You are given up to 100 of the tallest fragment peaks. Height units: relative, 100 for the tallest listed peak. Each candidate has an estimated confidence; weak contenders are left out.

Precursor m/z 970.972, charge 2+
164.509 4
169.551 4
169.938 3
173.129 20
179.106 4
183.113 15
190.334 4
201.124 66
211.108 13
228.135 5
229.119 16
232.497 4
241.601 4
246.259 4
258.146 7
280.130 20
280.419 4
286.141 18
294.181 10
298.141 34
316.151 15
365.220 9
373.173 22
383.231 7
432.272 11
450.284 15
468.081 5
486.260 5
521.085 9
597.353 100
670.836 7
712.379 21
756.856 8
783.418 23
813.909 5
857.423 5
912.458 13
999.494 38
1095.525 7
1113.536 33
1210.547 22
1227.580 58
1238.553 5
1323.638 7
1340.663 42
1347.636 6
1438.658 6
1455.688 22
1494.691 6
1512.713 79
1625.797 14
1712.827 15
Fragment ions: 294.181 y2 +KF, 450.284 y3 +R, 597.353 y4 +F, 712.379 y5 +D, 783.418 y6 +A, 912.458 y7 +E, 999.494 y8 +S, 1113.536 y9 +N, 1227.580 y10 +N, 1340.663 y11 +L, 670.836 y11 2+, 1455.688 y12 +D, 1512.713 y13 +G, 756.856 y13 2+, 1625.797 y14 +L, 1712.827 y15 +S, 229.119 b2 +EV, 316.151 b3 +S, 486.260 b5 +LG, 432.272 y3-H2O, 1095.525 y9-H2O, 1210.547 y10-NH3, 1323.638 y11-NH3, 1438.658 y12-NH3, 1494.691 y13-H2O, 211.108 b2-H2O, 298.141 b3-H2O, 201.124 a2, 228.135 int(LN), 258.146 int(SLG), 286.141 int(LGD), 373.173 int(SLGD)
Best candidate: EVSLGDLNNSEADFRKF (secure)
Calculated mass: 1939.9276 Da
Matched intensity: 84%
Bond coverage: 14 of 16
From protein: Small ribosomal subunit protein eS1 (rps-3A, P48154)
Residues: 66-82
Taxon: Caenorhabditis elegans
Precursor neutral mass: 1939.929 Da
Stretches of unproven order: E1-V2, K16-F17

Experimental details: The biological material was derived from Caenorhabditis elegans. The sample: strain: syp-4::ha(ie29); gfp::cosa-1(meIs8); genotype: HA-tagged SYP-4, GFP-tagged COSA-1; material: meiotic nuclei from germline; time: young adult (48 hours after L1); medium: peptone-enriched nematode growth medium with E. coli OP50; treatment: bait: anti-HA antibody (SYP-4::HA); extract: anti-HA immunoprecipitation, in-gel digestion. enzyme=chymotrypsin.